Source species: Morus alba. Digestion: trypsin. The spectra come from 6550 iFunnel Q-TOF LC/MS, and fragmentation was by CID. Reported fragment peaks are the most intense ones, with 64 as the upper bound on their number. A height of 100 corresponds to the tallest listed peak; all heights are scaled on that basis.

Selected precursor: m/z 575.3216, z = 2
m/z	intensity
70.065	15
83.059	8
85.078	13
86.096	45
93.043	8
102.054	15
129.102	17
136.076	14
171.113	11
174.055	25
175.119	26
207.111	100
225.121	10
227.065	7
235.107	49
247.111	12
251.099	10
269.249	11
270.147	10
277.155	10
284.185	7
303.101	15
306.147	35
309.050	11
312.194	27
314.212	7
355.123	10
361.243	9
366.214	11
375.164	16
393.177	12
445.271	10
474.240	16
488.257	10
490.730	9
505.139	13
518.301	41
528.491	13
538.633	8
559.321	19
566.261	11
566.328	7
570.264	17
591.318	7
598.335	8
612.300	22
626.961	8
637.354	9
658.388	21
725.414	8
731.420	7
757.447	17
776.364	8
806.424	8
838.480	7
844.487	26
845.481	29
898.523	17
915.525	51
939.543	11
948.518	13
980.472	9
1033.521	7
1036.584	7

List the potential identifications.
SFASVVNALNK
How sure: fairly confident

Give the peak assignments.
y4: 445.271
y5: 559.321
y6: 658.388
y7: 757.447
y8: 844.487
y9: 915.525
b2: 235.107
b3: 306.147
b4: 393.177
b6: 591.318
y1-H2O: 129.102
b4-H2O: 375.164
b5-H2O: 474.240
a2: 207.111
imm L/I: 86.096